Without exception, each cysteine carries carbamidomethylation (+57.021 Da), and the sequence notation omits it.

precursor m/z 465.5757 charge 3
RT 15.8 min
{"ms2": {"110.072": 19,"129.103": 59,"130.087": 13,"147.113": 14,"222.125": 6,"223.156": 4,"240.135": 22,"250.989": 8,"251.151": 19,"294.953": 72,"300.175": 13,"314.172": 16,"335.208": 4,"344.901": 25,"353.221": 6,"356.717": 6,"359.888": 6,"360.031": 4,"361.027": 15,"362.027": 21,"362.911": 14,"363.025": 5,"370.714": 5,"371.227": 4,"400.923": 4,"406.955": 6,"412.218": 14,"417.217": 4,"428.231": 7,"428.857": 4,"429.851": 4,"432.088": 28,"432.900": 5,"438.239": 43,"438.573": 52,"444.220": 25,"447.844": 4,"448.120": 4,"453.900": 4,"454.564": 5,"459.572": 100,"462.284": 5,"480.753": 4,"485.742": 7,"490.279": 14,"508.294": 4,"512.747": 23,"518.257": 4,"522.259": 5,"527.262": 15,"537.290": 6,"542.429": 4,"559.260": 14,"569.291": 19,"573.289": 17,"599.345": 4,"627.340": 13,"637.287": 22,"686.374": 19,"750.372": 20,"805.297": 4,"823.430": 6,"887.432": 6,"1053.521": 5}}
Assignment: EKIHHLDDM[Oxidation]LK, probability 0.99
Modified residues: oxidation on M9; Calculated monoisotopic mass: 1393.7024 Da; Mass error: +2.1 ppm; Cleavages seen: 7 of 10; Protein: Tuftelin (TUFT1, Q9NNX1)
What each peak is:
Imm-H: 110.072
y1-H2O: 129.103
y1-NH3: 130.087
y1: 147.113
IH-CO internal: 223.156
b2-H2O: 240.135
IH internal: 251.151
b5-H2O++: 314.172
b3-H2O: 353.221
b6-H2O++: 370.714
b3: 371.227
y7-CH4SO++: 412.218
b7-H2O++: 428.231
y7++: 444.220
precursor-H2O+++: 459.572
y8-CH4SO++: 480.753
b8-H2O++: 485.742
b4-H2O: 490.279
b4: 508.294
y8++: 512.747
y4: 522.259
y9-CH4SO++: 537.290
b9-H2O++: 559.260
y9++: 569.291
y5-CH4SO: 573.289
b5-H2O: 627.340
y5: 637.287
y6-CH4SO: 686.374
y6: 750.372
y7-CH4SO: 823.430
y7: 887.432

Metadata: The material is from Homo sapiens. The proteins underwent trypsin digestion. Precursor fragmentation: HCD.